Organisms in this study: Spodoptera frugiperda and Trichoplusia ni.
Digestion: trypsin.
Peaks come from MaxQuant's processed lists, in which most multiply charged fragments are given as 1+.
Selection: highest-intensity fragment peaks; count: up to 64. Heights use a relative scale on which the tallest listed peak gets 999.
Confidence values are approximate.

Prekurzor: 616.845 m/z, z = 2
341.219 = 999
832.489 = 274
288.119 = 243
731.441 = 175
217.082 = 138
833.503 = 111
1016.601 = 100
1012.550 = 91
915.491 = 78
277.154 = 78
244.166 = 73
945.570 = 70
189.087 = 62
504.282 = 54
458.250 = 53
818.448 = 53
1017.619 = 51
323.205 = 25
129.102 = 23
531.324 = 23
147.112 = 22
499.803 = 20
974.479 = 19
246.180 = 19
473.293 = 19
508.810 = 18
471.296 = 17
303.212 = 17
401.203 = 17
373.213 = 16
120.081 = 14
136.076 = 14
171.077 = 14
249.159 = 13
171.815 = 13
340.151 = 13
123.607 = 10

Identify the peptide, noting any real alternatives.
SEALTSLVERK, probability 99%

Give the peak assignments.
147.112 = y1, 303.212 = y2, 531.324 = y4, 731.441 = y6, 832.489 = y7, 945.570 = y8, 473.293 = y8²⁺, 1016.601 = y9, 508.810 = y9²⁺, 217.082 = b2, 288.119 = b3, 401.203 = b4, 129.102 = y1-H2O, 499.803 = y9-H2O²⁺, 189.087 = a2

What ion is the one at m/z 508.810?
The identity of the m/z 508.810 peak is y9²⁺: the last 9 residues (ALTSLVERK), charge 2+.

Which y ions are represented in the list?
y1, y2, y4, y6, y7, y8 and y9.

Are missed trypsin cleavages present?
The number of missed sites is 1: after R10.